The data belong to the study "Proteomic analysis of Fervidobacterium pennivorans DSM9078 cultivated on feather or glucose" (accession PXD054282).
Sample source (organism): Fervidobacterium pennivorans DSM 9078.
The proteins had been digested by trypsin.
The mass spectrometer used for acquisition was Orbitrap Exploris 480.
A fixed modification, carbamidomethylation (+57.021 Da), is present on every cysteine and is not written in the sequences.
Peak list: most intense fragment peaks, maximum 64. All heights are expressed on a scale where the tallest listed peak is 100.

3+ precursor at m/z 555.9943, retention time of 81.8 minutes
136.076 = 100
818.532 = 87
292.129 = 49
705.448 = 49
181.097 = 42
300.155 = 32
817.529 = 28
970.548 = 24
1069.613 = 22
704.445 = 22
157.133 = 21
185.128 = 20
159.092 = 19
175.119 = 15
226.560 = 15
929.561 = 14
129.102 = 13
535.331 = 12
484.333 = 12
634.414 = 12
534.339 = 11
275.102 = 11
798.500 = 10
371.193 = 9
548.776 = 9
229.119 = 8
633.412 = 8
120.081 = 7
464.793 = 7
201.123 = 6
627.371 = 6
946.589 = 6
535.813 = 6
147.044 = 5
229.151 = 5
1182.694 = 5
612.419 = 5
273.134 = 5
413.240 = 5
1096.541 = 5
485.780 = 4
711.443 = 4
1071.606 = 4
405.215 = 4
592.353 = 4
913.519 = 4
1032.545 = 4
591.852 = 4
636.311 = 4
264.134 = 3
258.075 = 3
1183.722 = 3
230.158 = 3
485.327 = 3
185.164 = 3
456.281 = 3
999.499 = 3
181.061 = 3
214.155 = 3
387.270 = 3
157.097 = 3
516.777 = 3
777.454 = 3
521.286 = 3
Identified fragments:
300.155	b3
970.548	y8
1069.613	y9
157.133	a2
185.128	b2
159.092	imm W
175.119	y1
798.500	y6
371.193	int(ADLA)
627.371	y11++
1182.694	y10
612.419	y5
413.240	b4
485.780	y8++
592.353	y10++ iso1
913.519	y7
591.852	y10++
456.281	y12+++
387.270	y3
Top candidate: IADLAIVGDWKPIVR
Confidence: 0.99
Molecular formula: C78H128N20O20 | Error: -0.2 ppm | Explained intensity: 26% | Backbone bonds with an ion: 11 of 14 | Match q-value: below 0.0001 | Protein's organism: Fervidobacterium pennivorans | Measured neutral mass: 1664.961 Da
Probable second peptide in the scan: YQIAVFLVR/2 at m/z 554.83, with b2 292.129, b3 405.215, y4 534.339, y5 633.412, y6 704.445, y7 817.529